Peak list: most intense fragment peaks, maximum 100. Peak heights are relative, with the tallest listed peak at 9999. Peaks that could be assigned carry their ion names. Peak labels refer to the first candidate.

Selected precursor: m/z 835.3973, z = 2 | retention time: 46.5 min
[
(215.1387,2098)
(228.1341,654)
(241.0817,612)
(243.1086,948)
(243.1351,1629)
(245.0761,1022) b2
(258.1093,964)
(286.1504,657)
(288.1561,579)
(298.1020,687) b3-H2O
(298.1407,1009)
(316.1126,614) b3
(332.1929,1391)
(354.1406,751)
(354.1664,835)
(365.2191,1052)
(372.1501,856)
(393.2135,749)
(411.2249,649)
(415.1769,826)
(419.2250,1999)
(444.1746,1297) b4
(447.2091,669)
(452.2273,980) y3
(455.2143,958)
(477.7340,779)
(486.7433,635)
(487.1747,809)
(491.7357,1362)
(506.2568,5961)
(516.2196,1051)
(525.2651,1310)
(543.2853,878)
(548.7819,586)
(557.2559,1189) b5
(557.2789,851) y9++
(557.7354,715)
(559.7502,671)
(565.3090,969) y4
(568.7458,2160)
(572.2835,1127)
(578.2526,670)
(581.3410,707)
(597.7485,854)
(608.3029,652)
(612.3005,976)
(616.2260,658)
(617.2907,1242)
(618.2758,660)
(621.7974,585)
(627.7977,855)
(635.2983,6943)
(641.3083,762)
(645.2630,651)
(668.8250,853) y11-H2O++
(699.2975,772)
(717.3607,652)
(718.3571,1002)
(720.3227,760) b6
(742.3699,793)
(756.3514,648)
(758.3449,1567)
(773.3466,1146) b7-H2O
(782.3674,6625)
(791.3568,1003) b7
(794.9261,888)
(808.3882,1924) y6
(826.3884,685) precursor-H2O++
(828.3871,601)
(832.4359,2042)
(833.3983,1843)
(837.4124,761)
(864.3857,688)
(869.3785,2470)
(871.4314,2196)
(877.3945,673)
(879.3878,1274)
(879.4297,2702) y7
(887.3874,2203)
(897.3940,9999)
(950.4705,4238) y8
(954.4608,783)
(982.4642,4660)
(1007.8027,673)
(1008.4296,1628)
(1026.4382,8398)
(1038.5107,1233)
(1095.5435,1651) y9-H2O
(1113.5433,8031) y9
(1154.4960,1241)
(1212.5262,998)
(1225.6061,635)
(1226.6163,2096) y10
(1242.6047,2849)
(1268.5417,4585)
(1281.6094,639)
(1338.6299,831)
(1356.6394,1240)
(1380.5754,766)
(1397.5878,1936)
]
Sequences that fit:
1) DEAQLYAANELYNR [99%]
Theoretical neutral mass: 1668.7744 Da | Precursor mass error: +3.4 ppm | Backbone bonds with an ion: 9 of 13 | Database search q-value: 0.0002 | Measured neutral mass: 1668.780 Da | Residues whose order the peaks leave open: D1-E2, N9-E10, Y12-R14

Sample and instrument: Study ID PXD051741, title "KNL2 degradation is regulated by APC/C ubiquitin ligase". This one is from Arabidopsis thaliana. Recorded for this sample: extract: IgG bead affinity purification, in-gel tryptic digest. Digestion: trypsin. Which instrument? maXis.